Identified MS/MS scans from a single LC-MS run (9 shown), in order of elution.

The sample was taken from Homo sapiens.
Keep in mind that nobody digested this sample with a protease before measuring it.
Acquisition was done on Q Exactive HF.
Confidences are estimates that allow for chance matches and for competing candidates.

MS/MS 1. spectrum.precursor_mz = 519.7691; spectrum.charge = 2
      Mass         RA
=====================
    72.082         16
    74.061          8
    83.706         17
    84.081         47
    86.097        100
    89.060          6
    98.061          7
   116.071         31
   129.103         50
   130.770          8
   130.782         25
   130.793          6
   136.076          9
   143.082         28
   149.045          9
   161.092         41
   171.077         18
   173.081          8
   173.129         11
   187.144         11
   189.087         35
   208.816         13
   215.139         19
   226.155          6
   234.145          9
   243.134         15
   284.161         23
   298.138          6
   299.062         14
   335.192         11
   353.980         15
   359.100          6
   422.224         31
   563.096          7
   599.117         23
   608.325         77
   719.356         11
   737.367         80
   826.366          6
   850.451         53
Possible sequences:
#1 STLESVSTSK (confidence 0.99)
Precursor error: -0.4 ppm; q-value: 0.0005; Protein: E3 UFM1-protein ligase 1 (UFL1, O94874); Protein positions: 405-414
Matched peaks:
- 86.097: immonium L/I
- 737.367: y7+
- 608.325: y6+
- 850.451: y8+
- 129.103: y1-H2O+
- 84.081: immonium K-NH3
- 161.092: a2+
- 189.087: b2+
- 422.224: y4+
- 284.161: b3-H2O+
- 215.139: int. TL
- 171.077: b2-H2O+
- 72.082: immonium V
- 243.134: int. LE
- 187.144: int. TL-CO
- 335.192: y3+
- 719.356: y7-H2O+
- 234.145: y2+
- 74.061: immonium T

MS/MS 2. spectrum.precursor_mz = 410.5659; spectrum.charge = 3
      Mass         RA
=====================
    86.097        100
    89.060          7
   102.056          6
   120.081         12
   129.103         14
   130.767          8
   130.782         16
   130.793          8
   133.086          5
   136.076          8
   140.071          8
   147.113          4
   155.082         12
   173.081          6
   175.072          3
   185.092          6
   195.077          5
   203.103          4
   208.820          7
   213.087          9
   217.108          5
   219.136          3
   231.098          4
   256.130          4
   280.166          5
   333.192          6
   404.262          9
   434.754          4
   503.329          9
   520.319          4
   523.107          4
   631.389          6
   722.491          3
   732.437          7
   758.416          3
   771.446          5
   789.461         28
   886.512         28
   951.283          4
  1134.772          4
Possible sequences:
#1 ETLPGTQVTRK (confidence 0.99)
Precursor error: -1.4 ppm; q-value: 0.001; Protein: TPR and ankyrin repeat-containing protein 1 (TRANK1, O15050); Protein positions: 664-674
Matched peaks:
- 86.097: immonium L/I
- 789.461: y7+
- 886.512: y8+
- 129.103: y1-H2O+
- 155.082: int. PG
- 503.329: y4+
- 404.262: y3+
- 213.087: b2-H2O+
- 732.437: y6+
- 102.056: a1+
- 631.389: y5+
- 771.446: y7-H2O+
- 203.103: a2+
- 147.113: y1+
- 434.754: y8-H2O++
- 256.130: int. PGT
- 231.098: b2+

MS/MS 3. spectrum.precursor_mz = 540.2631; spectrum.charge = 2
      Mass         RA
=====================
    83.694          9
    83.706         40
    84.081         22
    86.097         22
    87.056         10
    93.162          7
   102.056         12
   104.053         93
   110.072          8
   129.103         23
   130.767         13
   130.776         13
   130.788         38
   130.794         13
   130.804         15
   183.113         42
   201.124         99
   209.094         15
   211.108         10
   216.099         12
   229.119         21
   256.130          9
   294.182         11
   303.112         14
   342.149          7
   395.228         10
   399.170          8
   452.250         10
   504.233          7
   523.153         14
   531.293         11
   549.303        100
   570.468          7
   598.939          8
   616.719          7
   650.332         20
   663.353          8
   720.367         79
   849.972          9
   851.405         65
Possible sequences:
#1 EVMGNPGTFK (confidence 0.99)
Precursor error: -0.1 ppm; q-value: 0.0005; Protein: Regulator of microtubule dynamics protein 1 (RMDN1, Q96DB5); Protein positions: 43-52
Matched peaks:
- 549.303: y5+
- 201.124: a2+
- 104.053: immonium M
- 720.367: y7+
- 851.405: y8+
- 129.103: y1-H2O+
- 84.081: immonium K-NH3
- 229.119: b2+
- 303.112: int. MGN
- 102.056: a1+
- 531.293: y5-H2O+
- 294.182: y2+
- 211.108: b2-H2O+
- 87.056: immonium N
- 452.250: y4+
- 395.228: y3+
- 256.130: int. PGT
- 399.170: b4-H2O+
- 663.353: y6+
- 342.149: b3-H2O+

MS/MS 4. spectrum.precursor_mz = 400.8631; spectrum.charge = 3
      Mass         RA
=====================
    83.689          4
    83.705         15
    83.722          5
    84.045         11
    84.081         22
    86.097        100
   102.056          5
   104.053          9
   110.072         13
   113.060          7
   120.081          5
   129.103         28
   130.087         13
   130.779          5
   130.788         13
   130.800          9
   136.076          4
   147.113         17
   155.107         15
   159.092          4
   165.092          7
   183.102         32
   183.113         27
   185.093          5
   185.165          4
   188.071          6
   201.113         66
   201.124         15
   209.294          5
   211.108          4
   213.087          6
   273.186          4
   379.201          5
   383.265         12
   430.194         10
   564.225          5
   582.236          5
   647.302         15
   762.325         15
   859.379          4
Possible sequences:
#1 EVLPDHMTMK (confidence 0.99)
Precursor error: -0.3 ppm; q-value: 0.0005; Protein: Polycomb group RING finger protein 1 (PCGF1, Q9BSM1); Protein positions: 225-234
Matched peaks:
- 86.097: immonium L/I
- 129.103: y1-H2O+
- 84.081: immonium K-NH3
- 147.113: y1+
- 201.124: a2+
- 647.302: y5+
- 762.325: y6+
- 130.087: y1-NH3+
- 110.072: immonium H
- 84.045: immonium E-H2O
- 430.194: y7++
- 104.053: immonium M
- 213.087: int. PD
- 102.056: a1+
- 379.201: y3+
- 582.236: int. PDHMT
- 185.093: int. PD-CO
- 859.379: y7+
- 211.108: b2-H2O+

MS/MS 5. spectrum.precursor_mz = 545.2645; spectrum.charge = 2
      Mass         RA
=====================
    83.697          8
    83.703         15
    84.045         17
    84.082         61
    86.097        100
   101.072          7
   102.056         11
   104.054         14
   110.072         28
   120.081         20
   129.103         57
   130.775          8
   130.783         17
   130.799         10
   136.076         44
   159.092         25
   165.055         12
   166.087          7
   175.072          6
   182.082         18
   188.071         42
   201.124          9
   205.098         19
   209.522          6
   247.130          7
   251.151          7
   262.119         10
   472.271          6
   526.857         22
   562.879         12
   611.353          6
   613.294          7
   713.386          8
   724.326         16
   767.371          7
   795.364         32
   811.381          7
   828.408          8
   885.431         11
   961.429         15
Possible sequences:
#1 KGRWANDGW (confidence 0.90)
Precursor error: -0.7 ppm; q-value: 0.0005; Protein: Protein SCAF11 (SCAF11, Q99590); Protein positions: 967-975
Matched peaks:
- 84.082: immonium K-NH3
- 159.092: immonium W
- 205.098: y1+
- 961.429: y8+
- 885.431: b8+
- 262.119: y2+
- 713.386: b6+
- 828.408: b7+
- 811.381: b7-NH3+

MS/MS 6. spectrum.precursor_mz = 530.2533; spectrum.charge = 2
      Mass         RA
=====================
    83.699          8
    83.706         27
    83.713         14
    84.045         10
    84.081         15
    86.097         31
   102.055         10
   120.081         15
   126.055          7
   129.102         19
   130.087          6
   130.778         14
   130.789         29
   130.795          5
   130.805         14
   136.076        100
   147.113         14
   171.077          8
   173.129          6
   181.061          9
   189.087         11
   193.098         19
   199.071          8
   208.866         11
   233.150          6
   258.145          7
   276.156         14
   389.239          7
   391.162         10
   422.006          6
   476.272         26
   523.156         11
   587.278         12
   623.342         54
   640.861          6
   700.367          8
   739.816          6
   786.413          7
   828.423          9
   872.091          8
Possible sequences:
#1 ESGYFSLEK (confidence 0.99)
Precursor error: +0.0 ppm; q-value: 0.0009; Protein: Myosin phosphatase Rho-interacting protein (MPRIP, Q6WCQ1); Protein positions: 264-272
Matched peaks:
- 136.076: immonium Y
- 623.342: y5+
- 86.097: immonium L/I
- 476.272: y4+
- 129.102: y1-H2O+
- 120.081: immonium F
- 84.081: immonium K-NH3
- 276.156: y2+
- 147.113: y1+
- 189.087: a2+
- 102.055: a1+
- 84.045: immonium E-H2O
- 199.071: b2-H2O+
- 258.145: y2-H2O+
- 389.239: y3+
- 130.087: y1-NH3+

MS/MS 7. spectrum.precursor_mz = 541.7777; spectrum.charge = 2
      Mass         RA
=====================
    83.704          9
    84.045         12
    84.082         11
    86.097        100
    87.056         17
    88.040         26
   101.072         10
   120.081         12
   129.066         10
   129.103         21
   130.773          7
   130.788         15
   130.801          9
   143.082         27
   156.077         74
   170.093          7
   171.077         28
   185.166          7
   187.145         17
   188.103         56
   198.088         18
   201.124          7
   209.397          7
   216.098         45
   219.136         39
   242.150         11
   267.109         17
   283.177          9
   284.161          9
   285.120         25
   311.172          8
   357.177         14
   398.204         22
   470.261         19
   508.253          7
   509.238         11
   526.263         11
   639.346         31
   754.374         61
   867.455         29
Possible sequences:
#1 NTLDLQLEH (confidence 0.99)
Precursor error: +0.4 ppm; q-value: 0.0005; Protein: N-acetylglucosamine-1-phosphotransferase subunits alpha/beta (GNPTAB, Q3T906); Protein positions: 712-720
Matched peaks:
- 86.097: immonium L/I
- 156.077: y1+
- 754.374: y6+
- 188.103: a2+
- 216.098: b2+
- 639.346: y5+
- 867.455: y7+
- 88.040: immonium D
- 285.120: y2+
- 398.204: y3+
- 470.261: int. LDLQ
- 198.088: b2-H2O+
- 87.056: a1+
- 267.109: y2-H2O+
- 357.177: int. DLQ
- 84.045: immonium E-H2O
- 509.238: y4-NH3+
- 242.150: int. LQ
- 526.263: y4+
- 101.072: immonium Q
- 311.172: b3-H2O+
- 508.253: y4-H2O+

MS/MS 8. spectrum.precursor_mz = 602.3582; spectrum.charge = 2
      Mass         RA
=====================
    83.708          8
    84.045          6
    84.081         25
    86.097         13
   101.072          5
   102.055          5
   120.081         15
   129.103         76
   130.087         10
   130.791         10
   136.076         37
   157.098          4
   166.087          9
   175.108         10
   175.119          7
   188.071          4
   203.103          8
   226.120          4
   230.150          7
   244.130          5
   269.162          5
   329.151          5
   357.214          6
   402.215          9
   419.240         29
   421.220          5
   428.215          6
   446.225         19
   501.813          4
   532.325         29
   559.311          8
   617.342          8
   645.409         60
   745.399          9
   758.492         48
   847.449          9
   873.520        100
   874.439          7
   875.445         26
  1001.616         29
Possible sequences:
#1 TTKDIILPFR (confidence 0.99)
Precursor error: -0.4 ppm; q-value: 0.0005; Protein: AP-2 complex subunit mu (AP2M1, Q96CW1); Protein positions: 279-288
Matched peaks:
- 873.520: y7+
- 645.409: y5+
- 758.492: y6+
- 532.325: y4+
- 419.240: y3+
- 1001.616: y8+
- 84.081: immonium K-NH3
- 446.225: b4+
- 120.081: immonium F
- 86.097: immonium L/I
- 175.108: a2+
- 402.215: y3-NH3+
- 559.311: b5+
- 203.103: b2+
- 175.119: y1+
- 230.150: int. TK
- 357.214: int. KDI
- 428.215: b4-H2O+
- 244.130: int. KD

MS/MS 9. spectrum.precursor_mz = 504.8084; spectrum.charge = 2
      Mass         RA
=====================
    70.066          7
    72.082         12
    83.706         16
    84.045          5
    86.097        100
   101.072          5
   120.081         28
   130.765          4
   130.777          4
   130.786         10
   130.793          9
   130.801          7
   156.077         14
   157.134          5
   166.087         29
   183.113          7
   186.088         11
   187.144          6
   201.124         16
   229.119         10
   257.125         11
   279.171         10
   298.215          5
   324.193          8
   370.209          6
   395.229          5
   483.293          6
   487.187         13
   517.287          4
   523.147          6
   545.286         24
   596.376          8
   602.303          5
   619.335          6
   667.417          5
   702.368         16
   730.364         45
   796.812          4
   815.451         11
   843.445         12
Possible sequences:
#1 EVLALILTH (confidence 0.99)
Precursor error: +0.7 ppm; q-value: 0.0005; Protein: E3 ubiquitin-protein ligase SHPRH (SHPRH, Q149N8); Protein positions: 382-390
Matched peaks:
- 86.097: immonium L/I
- 201.124: a2+
- 156.077: y1+
- 72.082: immonium V
- 257.125: y2+
- 229.119: b2+
- 324.193: b3-H2O+
- 596.376: y5+
- 370.209: y3+
- 483.293: y4+
- 395.229: b4-H2O+
- 84.045: immonium E-H2O
- 298.215: int. LAL
- 667.417: y6+